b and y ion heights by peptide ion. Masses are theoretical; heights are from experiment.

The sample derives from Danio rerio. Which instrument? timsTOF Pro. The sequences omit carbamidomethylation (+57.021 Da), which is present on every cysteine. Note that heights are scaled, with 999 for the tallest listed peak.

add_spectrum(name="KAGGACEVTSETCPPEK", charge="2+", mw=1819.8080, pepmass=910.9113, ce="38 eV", mz_values=[373.208,773.361,630.292,545.250,470.261,1351.562,874.409,1090.483], intensity_values=[999,869,739,695,630,239,195,195], label=["y3","b8","y5","b6","y4","b13","b9","b11"])

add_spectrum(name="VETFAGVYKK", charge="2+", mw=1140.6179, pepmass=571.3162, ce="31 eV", mz_values=[665.398,594.361,913.514,438.271,812.466,275.208,537.340,605.293,229.118,330.166,477.234,548.271,1042.557,704.361,867.425], intensity_values=[999,837,760,600,341,239,194,148,125,108,105,97,97,77,54], label=["y6","y5","y8","y3","y7","y2","y4","b6","b2","b3","b4","b5","y9","b7","b8"])

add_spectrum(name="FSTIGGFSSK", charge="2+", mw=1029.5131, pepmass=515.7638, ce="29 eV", mz_values=[582.288,695.372,796.420,235.108,525.267,234.145,321.177,468.245,883.452,336.155], intensity_values=[999,941,825,767,507,420,304,290,261,145], label=["y6","y7","y8","b2","y5","y2","y3","y4","y9","b3"])

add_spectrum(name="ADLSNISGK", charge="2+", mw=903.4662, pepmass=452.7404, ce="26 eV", mz_values=[605.325,518.293,291.166,718.409,404.250,833.436,204.134,501.230,701.346], intensity_values=[999,556,398,390,361,303,220,182,104], label=["y6","y5","y3","y7","y4","y8","y2","b5","b7"])

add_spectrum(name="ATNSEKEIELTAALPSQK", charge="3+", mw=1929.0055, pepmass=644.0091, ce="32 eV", mz_values=[362.203,501.741,374.167,822.446,714.409,643.377,357.711,815.462,760.347,873.431,1002.474,459.256,558.283,631.305,1170.673,679.844,503.210,572.340,380.677,714.414,1115.558,928.546], intensity_values=[999,912,854,840,782,767,753,753,724,695,695,637,622,536,434,362,333,261,188,174,174,130], label=["y3","b9²⁺","b4","y15²⁺","y13²⁺","y6","y7²⁺","y8","b7","b8","b9","y4","b10²⁺","b6","y11","b13²⁺","b5","y5","b7²⁺","y7","b10","y9"])

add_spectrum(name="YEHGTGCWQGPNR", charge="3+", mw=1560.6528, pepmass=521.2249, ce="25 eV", mz_values=[443.236,805.293,571.295,386.215,496.190,645.263,487.194,635.281,538.241,588.730,379.191,430.172,403.150,560.219,289.162,757.374,588.241,1119.431,991.373,293.113], intensity_values=[999,484,433,195,193,128,127,127,121,118,116,107,95,95,90,81,79,67,53,49], label=["y4","b7","y5","y3","b8²⁺","b6","b4","y11²⁺","y9²⁺","b10²⁺","y6²⁺","b3","b7²⁺","b9²⁺","y2","y6","b5","b9","b8","b2"])

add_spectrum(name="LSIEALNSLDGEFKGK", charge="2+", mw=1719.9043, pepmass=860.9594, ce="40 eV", mz_values=[443.250,780.389,627.371,479.298,514.287,1056.557,314.207,332.229,1094.548,608.340,893.473,665.362,741.414,1517.785,1407.711,204.134,980.505,1278.669,1207.632,828.446,1113.579], intensity_values=[999,983,976,889,802,763,755,503,503,456,378,307,275,260,244,181,173,157,102,87,71], label=["b4","y7","b6","y4","b5","b10","b3","y3","y10","y5","y8","y6","b7","b14","y13","y2","y9","y12","y11","b8","b11"])

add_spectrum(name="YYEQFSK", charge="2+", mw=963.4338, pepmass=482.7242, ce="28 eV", mz_values=[381.213,801.378,638.314,456.177,509.272,327.134,234.145], intensity_values=[999,728,541,381,347,173,153], label=["y3","y6","y5","b3","y4","b2","y2"])

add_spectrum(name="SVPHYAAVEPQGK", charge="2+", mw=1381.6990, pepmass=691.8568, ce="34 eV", mz_values=[962.494,799.431,728.394,657.357,655.320,584.283,726.357,429.246,1179.579,558.288,1099.553], intensity_values=[999,886,792,528,434,377,377,207,189,170,170], label=["y9","y8","y7","y6","b6","b5","b7","y4","b11","y5","y10"])

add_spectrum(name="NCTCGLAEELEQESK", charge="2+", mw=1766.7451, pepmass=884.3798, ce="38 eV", mz_values=[491.246,620.289,376.129,275.081,1062.495,706.265,991.458,363.187,733.373,1392.631,862.415,777.302,536.159,1277.514,1232.600,593.181,1035.387,234.145,1148.471,1175.579,906.344], intensity_values=[999,947,672,663,594,551,465,448,396,396,388,379,327,327,310,276,181,112,86,86,77], label=["y4","y5","b3","b2","y9","b6","y8","y3","y6","y12","y7","b7","b4","b11","y11","b5","b9","y2","b10","y10","b8"])

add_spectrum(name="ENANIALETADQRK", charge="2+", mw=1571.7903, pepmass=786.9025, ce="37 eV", mz_values=[546.299,429.173,431.272,542.257,718.384,855.421,1031.548,613.294,244.093,847.427,315.130,960.511,1258.675,617.337,956.468,303.214,1027.505,726.378,1144.632], intensity_values=[999,961,869,488,473,473,458,397,389,366,313,313,290,206,206,160,160,153,137], label=["y4","b4","y3","b5","y6","b8","y9","b6","b2","y7","b3","y8","y11","y5","b9","y2","b10","b7","y10"])